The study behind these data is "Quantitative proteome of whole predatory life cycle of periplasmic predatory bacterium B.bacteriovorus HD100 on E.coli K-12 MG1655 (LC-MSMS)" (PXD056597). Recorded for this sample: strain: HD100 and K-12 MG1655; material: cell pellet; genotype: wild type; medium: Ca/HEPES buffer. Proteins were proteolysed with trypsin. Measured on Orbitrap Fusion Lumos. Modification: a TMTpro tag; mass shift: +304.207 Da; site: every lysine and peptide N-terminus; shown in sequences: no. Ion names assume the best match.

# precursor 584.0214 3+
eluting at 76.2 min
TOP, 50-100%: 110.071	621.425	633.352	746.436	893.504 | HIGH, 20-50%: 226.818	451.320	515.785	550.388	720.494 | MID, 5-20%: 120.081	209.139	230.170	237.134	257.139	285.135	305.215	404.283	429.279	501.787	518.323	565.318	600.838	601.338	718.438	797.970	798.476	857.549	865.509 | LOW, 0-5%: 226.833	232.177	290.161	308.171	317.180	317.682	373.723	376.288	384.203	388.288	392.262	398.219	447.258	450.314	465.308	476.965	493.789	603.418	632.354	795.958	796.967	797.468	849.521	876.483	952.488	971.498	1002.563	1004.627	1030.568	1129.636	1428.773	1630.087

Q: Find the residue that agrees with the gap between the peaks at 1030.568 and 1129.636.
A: With a residue mass of 99.068, valine (V) matches the gap of 99.068.

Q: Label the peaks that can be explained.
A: 451.320 [y_1+ +K], 550.388 [y_2+ +V], 621.425 [y_3+ +A], 720.494 [y_4+ +V], 857.549 [y_5+ +H], 429.279 [y_5++], 1004.627 [y_6+ +F], 404.283 [b_1+ +V], 518.323 [b_2+ +N], 633.352 [b_3+ +D], 746.436 [b_4+ +L], 893.504 [b_5+ +F], 1030.568 [b_6+ +H], 515.785 [b_6++], 1129.636 [b_7+ +V], 565.318 [b_7++], 600.838 [b_8++ +A], 603.418 [y_3-H2O+], 876.483 [b_5-NH3+], 376.288 [a_1+], 718.438 [a_4+], 865.509 [a_5+], 1002.563 [a_6+], 209.139 [internal-HV-CO], 237.134 [internal-HV], 257.139 [internal-FH-CO], 285.135 [internal-FH], 308.171 [internal-HVA], 384.203 [internal-FHV], 398.219 [internal-LFH], 110.071 [immonium H], 120.081 [immonium F], 305.215 [tag ion], 601.338 [b_8++ isotope]

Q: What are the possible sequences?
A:
  VNDLFHVAVK [secure]

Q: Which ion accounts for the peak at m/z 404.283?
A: It is b_1+ at m/z 404.283: the first residue (V), charge 1+.

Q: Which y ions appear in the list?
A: y1, y2, y3, y4, y5 and y6.